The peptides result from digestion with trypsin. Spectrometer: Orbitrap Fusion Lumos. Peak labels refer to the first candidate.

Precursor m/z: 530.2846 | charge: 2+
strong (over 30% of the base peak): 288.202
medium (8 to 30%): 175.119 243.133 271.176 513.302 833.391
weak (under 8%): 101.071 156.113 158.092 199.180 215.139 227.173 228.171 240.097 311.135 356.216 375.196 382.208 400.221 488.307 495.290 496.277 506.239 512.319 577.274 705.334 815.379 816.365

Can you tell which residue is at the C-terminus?
Arginine, written R.

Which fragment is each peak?
y1 +R	175.119
y3 +AE	375.196
y4 +M	506.239
y5 +A	577.274
y6 +Q	705.334
y7 +Q	833.391
b2 +LL	227.173
y1-17	158.092
y7-18	815.379
y7-17	816.365
a2	199.180
imm. Q	101.071

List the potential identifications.
LLQQAMAER
Confidence: 99%